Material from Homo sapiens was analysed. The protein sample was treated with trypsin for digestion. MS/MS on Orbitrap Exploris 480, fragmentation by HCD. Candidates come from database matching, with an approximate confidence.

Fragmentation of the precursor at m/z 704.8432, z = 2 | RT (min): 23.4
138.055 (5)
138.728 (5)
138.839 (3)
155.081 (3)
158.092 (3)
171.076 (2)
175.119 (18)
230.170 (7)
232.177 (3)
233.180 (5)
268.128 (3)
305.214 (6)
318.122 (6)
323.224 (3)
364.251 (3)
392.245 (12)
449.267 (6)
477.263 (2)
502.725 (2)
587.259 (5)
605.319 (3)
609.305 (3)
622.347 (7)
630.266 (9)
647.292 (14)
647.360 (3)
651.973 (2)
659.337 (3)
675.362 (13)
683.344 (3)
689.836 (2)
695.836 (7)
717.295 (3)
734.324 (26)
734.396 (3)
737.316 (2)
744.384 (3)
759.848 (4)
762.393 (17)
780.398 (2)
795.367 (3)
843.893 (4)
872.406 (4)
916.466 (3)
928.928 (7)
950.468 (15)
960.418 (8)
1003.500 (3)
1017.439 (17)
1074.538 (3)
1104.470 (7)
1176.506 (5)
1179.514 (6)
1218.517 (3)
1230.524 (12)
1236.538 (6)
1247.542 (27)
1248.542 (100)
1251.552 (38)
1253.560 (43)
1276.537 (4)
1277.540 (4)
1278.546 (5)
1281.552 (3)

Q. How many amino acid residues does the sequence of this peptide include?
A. It has 11 residues.

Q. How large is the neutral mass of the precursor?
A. 1407.672 Da; that is (m/z − 1.00728) times 2.

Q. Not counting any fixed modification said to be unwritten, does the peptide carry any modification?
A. Yes. The peptide carries the following: a TMTpro tag on the N-terminus and carbamidomethylation on C10.

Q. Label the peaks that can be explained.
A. 158.09 -> y1-NH3+, 175.12 -> y1+, 305.21 -> cleaved tag, 318.12 -> y2-NH3+, 364.25 -> a1+, 392.25 -> b1+, 449.27 -> b2+, 630.27 -> y6-NH3+, 647.29 -> y6+, 675.36 -> b4+, 695.84 -> parent-H2O++, 717.30 -> y7-NH3+, 734.32 -> y7+, 734.40 -> a5+, 744.38 -> b5-H2O+, 762.39 -> b5+, 916.47 -> b7+, 960.42 -> y9+, 1003.50 -> b8+, 1017.44 -> y10+, 1074.54 -> b9+

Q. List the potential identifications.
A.
  (+304.21)-SGPESPGSAC(+57.02)R (very strong)

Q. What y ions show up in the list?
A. y1, y6, y7, y9 and y10.

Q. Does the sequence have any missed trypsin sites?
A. There are none.

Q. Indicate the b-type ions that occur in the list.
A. b1, b2, b4, b5, b7, b8 and b9.

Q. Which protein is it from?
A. Coagulation factor V (F5, P12259), residues 1716 to 1726.